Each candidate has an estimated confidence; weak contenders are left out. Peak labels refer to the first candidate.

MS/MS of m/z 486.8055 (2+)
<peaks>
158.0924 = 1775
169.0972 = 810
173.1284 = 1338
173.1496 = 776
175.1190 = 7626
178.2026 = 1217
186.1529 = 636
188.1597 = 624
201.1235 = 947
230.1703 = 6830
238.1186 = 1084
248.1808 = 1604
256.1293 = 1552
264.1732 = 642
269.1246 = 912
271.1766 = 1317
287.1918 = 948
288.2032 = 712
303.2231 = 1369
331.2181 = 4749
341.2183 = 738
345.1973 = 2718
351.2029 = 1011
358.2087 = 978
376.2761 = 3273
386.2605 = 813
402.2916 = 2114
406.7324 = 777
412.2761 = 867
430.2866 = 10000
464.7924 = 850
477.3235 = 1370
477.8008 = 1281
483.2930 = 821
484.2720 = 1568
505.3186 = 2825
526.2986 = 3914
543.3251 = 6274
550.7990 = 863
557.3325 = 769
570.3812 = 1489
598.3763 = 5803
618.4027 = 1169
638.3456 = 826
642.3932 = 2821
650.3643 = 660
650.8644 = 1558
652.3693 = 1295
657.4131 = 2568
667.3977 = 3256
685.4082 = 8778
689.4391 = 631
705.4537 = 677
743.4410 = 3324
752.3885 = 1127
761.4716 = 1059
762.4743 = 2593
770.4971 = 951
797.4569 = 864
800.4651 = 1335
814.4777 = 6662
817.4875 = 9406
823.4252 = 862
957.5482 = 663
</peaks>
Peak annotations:
mz,ion
175.1190,y1 +R
288.2032,y2 +I
543.3251,y5 +PAS
642.3932,y6 +V
331.2181,b1 +[TMT6plex]-T
430.2866,b2 +V
598.3763,b4 +PA
685.4082,b5 +S
158.0924,y1-NH3
271.1766,y2-NH3
358.2087,y3-NH3
526.2986,y5-NH3
412.2761,b2-H2O
667.3977,b5-H2O
303.2231,a1
402.2916,a2
570.3812,a4
657.4131,a5
477.8008,precursor-H2O^2+
169.0972,internal-PA
173.1284,internal-SI-CO
201.1235,internal-SI
238.1186,internal-PAS-H2O
256.1293,internal-PAS
230.1703,cleaved tag
ID: [TMT6plex]-TVPASIR (very high, 98%)
Modified residues: a TMT 6/10/11-plex tag on the N-terminus
Molecular formula: C40[13C]4H78N11[15N]O12
Source protein: Glycine dehydrogenase (decarboxylating), mitochondrial (Gldc, Q91W43)
Protein's organism: Mus musculus
Stretches of unproven order: P3-A4

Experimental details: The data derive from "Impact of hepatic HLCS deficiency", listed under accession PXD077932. Sampled organism(s): Mus musculus. Sample conditions: run type: fraction series; material: liver; genotype: Hlcs floxed; time: 24 h fasted; tmt mix: eGFP-injected control and iCre-injected Hlcs liver knockout; fraction: 15. Enzymatic digestion was performed using trypsin. Instrument: Orbitrap Fusion Lumos, HCD.